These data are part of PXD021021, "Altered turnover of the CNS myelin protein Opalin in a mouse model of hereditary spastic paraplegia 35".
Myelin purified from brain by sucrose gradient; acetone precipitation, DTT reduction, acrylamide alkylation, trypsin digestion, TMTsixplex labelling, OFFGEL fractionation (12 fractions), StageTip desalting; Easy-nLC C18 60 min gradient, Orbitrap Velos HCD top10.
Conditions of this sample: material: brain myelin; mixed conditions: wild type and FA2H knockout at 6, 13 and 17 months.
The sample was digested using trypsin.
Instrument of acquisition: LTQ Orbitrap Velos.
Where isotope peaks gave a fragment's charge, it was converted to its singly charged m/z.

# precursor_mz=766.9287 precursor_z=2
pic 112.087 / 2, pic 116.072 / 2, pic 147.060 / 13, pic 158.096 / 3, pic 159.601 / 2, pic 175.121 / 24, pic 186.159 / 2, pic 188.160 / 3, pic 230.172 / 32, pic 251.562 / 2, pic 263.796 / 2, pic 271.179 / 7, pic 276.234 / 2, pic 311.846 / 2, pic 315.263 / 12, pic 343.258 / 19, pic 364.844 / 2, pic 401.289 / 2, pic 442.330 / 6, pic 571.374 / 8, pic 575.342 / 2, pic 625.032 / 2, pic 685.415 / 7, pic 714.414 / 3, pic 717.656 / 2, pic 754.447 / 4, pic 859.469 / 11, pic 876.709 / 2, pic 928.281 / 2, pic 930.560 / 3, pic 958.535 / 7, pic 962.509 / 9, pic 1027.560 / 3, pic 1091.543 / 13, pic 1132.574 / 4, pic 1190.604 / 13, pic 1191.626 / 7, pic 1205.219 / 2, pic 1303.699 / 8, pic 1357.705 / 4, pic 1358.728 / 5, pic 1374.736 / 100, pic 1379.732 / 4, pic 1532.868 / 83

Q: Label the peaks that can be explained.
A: 175.121 y(1) | 401.289 y(3) | 575.342 y(4) | 962.509 y(7) | 1091.543 y(8) | 1190.604 y(9) | 343.258 b(1) | 442.330 b(2) | 571.374 b(3) | 685.415 b(4) | 859.469 b(5) | 958.535 b(6) | 1132.574 b(7) | 1358.728 b(9) | 158.096 y(1)-NH3 | 271.179 y(2)-NH3 | 315.263 a(1) | 1532.868 precursor | 112.087 imm(R-NH3) | 230.172 tag ion

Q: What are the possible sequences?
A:
- [TMT6plex]-LVENC[Propionamide]VC[Propionamide]LLR - secure, 99%

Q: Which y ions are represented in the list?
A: y1, y3, y4, y7, y8 and y9.